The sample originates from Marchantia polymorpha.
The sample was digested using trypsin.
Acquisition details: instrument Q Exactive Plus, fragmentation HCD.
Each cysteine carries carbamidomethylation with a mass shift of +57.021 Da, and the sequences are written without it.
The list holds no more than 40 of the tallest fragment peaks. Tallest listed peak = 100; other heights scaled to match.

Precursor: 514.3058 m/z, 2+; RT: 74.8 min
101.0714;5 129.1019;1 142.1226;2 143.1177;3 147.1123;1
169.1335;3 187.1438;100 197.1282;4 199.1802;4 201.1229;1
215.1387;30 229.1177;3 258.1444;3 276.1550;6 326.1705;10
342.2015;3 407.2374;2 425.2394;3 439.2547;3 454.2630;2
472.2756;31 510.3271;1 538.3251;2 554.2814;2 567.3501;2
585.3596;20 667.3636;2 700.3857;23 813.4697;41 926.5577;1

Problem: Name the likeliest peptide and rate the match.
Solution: TLIDLPVEK (high)

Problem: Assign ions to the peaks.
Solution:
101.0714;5 [?] 129.1019;1 [y1-18] 142.1226;2 [?] 143.1177;3 [?] 147.1123;1 [y1]
169.1335;3 [?] 187.1438;100 [a2] 197.1282;4 [b2-18] 199.1802;4 [?] 201.1229;1 [int. ID-28]
215.1387;30 [b2] 229.1177;3 [int. ID] 258.1444;3 [y2-18] 276.1550;6 [y2] 326.1705;10 [int. DLP]
342.2015;3 [int. LID] 407.2374;2 [y7^2] 425.2394;3 [b4-18] 439.2547;3 [int. IDLP] 454.2630;2 [y4-18]
472.2756;31 [y4] 510.3271;1 [?] 538.3251;2 [b5-18] 554.2814;2 [?] 567.3501;2 [y5-18]
585.3596;20 [y5] 667.3636;2 [?] 700.3857;23 [y6] 813.4697;41 [y7] 926.5577;1 [y8]

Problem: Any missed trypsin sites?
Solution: None present.

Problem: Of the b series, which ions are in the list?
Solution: b2.

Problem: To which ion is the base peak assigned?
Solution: The ion a2 gives the peak at m/z 187.1438; it corresponds to the first 2 residues (TL), charge 1+, minus CO.

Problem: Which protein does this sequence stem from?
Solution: Chalcone-flavonone isomerase family protein (AXG93_815s1250, A0A176W1H7), residues 172 to 180.